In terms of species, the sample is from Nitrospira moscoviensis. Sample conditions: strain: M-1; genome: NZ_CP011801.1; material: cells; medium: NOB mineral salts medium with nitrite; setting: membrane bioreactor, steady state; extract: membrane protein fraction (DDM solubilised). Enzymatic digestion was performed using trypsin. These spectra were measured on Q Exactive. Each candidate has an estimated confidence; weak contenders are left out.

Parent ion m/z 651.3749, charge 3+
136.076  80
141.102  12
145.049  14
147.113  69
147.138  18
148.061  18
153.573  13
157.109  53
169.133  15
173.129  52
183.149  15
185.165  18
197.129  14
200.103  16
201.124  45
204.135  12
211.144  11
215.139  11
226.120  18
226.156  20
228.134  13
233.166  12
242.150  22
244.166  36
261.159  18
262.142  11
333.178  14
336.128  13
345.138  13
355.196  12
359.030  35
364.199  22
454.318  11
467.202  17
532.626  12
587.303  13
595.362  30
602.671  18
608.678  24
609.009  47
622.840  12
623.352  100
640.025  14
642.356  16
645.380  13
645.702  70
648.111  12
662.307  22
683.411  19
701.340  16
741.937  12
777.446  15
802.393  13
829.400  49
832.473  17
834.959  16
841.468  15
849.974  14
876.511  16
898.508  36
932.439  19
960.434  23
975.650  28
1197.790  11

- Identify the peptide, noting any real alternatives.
  RPGFEGGQMPLIRRLPK
Conf.: 0.99
Other candidates: none

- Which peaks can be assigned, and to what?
  precursor-NH3^3 at 645.70, y1 at 147.11, b8 at 829.40, y16^2 at 898.51, y2 at 244.17, y8-NH3 at 975.65, b9 at 960.43, y2-H2O at 226.16, a9 at 932.44, y12^2 at 683.41, b7 at 701.34, y15-NH3^2 at 841.47, y15^2 at 849.97, precursor-H2O^3 at 645.38, b5 at 587.30

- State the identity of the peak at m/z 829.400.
  At m/z 829.400: b8, corresponding to the first 8 residues (RPGFEGGQ), charge 1+.

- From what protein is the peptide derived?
  Large ribosomal subunit protein uL15 (rplO, A0A0K2G9M5), residues 47 to 63.

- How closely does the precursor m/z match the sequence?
  Calculated m/z: 651.3719; error: +4.6 ppm.

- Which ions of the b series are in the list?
  b5, b7, b8 and b9.